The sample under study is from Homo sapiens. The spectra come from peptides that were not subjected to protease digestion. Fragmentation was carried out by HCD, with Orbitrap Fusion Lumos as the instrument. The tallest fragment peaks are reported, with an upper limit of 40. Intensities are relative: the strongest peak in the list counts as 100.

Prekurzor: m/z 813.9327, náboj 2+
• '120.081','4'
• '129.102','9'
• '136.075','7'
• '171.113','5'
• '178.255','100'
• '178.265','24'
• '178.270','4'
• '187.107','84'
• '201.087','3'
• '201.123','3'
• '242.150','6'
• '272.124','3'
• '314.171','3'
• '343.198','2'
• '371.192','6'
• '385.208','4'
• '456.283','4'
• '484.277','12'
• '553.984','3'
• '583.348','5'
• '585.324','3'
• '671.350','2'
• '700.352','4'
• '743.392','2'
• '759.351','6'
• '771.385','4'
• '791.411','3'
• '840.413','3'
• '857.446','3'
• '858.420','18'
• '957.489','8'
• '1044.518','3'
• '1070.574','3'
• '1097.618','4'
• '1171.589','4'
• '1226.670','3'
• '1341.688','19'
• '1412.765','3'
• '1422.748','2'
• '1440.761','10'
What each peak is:
| m/z | ion |
|---|---|
| 171.113 | b_2 |
| 187.107 | y_2 |
| 201.087 | int(AE) |
| 242.150 | b_3 |
| 272.124 | int(AAE) |
| 314.171 | int(AEL) |
| 343.198 | a_4 |
| 371.192 | b_4 |
| 385.208 | int(AAEL) |
| 456.283 | a_5 |
| 484.277 | b_5 |
| 583.348 | b_6 |
| 671.350 | b_13^2 |
| 957.489 | y_9 |
| 1044.518 | y_10 |
| 1097.618 | b_11 |
| 1226.670 | b_12 |
| 1341.688 | b_13 |
| 1412.765 | a_14 |
| 1422.748 | b_14-18 |
| 1440.761 | b_14 |
Call: VAAELVSADKIEDVPA
Confidence: confident, 99%
Alternatives: -
Mods: none; Chemical formula: C71H119N17O26; Calculated mass: 1625.8512 Da; Taxon: Homo sapiens; Order taken from the database: V1-A2, A8-I11, P15-A16